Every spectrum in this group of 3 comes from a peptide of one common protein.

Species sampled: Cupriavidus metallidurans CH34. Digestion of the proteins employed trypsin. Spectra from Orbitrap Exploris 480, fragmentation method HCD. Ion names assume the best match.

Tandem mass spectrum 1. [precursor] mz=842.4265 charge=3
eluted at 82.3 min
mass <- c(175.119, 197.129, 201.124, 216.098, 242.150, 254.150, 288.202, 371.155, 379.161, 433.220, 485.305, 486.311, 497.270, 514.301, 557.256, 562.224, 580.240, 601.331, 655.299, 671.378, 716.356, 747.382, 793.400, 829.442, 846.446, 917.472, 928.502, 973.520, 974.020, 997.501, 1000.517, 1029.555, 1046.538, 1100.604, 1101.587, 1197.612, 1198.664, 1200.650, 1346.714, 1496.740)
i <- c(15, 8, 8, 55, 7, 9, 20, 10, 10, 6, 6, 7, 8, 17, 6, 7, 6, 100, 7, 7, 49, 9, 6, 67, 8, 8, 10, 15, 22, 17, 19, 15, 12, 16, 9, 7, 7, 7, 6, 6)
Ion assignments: y1 +R (175.119); y2 +L (288.202); y4 +PE (514.301); y5 +S (601.331); y6 +N[Deamidated] (716.356); y7 +L (829.442); y8 +V (928.502); y9 +T (1029.555); y10 +A (1100.604); y19²⁺ (973.520); b2 +TN (216.098); b3 +Y (379.161); b5 +SN (580.240); y4-NH3 (497.270); b5-H2O (562.224); b13-NH3²⁺ (655.299); internal-TV (201.124); internal-PPTH (433.220); y19²⁺+i (974.020)
Assignment: TNYSNPPTHGGTVVATVLN[Deamidated]SPELR
Posterior probability: 99%
Alternatives: none

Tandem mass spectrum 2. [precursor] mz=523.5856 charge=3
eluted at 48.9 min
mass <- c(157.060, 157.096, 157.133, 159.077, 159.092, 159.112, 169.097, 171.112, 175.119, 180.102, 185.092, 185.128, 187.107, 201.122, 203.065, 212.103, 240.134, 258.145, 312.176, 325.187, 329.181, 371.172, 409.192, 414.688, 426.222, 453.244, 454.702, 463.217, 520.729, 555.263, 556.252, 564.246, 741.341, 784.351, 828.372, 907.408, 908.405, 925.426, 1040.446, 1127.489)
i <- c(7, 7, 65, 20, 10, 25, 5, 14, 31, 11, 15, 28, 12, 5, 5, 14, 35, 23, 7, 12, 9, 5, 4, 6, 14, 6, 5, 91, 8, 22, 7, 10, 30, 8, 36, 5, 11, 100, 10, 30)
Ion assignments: y1 +R (175.119); y2 +H (312.176); y3 +N (426.222); y4 +E (555.263); y5 +W (741.341); y5²⁺ (371.172); y6 +S (828.372); y6²⁺ (414.688); y7 +P (925.426); y7²⁺ (463.217); y8 +D (1040.446); y8²⁺ (520.729); y9 +S (1127.489); y9²⁺ (564.246); b2 +AS (159.077); b3 +V (258.145); b4 +A (329.181); y3-NH3 (409.192); y7-H2O (907.408); y7-NH3 (908.405); y7-NH3²⁺ (454.702); b3-H2O (240.134); internal-PS-CO (157.096); internal-AI-CO (157.133); internal-SV-CO (159.112); internal-SV-H2O (169.097); internal-VA (171.112); internal-PS (185.092); internal-AI (185.128); internal-SV (187.107); internal-IS (201.122); internal-SD (203.065); imm. W (159.092)
Assignment: ASVAISDPSWENHR
Posterior probability: 99%
Alternatives: none

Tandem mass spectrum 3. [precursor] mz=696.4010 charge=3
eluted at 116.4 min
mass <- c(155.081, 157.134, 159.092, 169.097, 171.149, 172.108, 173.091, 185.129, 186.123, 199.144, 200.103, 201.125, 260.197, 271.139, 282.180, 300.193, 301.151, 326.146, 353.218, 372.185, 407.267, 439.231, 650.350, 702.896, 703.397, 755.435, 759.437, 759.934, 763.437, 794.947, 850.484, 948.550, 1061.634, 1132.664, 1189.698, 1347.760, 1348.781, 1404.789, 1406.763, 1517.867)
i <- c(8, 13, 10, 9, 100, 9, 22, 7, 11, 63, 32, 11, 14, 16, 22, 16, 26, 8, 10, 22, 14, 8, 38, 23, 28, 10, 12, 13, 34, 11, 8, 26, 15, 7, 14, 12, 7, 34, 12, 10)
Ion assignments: y2 +LK (260.197); y3 +F (407.267); y6 +GAD (650.350); y7 +I (763.437); y8 +K[Carbamidomethyl] (948.550); y9 +L (1061.634); y10 +A (1132.664); y11 +G (1189.698); y13 +GT (1347.760); y14 +G (1404.789); y14²⁺ (702.896); y15 +L (1517.867); y15²⁺ (759.437); y16²⁺ +A (794.947); b2 +VV (199.144); b3 +T (300.193); b3-H2O (282.180); b4-H2O (353.218); a2 (171.149); internal-TA-H2O (155.081); internal-AL-CO (157.134); internal-AQ-CO (172.108); internal-TA (173.091); internal-AL (185.129); internal-AQ (200.103); internal-VT (201.125); internal-AQA (271.139); internal-TAQ (301.151); internal-TAQA (372.185); y14²⁺+i (703.397); y15²⁺+i (759.934)
Assignment: VVTAQALGGTGALK[Carbamidomethyl]IGADFLK
Posterior probability: 90%
Alternatives: none

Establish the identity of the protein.
Aminotransferase (tyrB, Q1LPM2).

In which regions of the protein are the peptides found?
VVTAQALGGTGALKIGADFLK (97-117), ASVAISDPSWENHR (123-136), TNYSNPPTHGGTVVATVLNSPELR (283-306).

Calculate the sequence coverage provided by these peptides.
Residue count: 59 covered of 398 total (15%).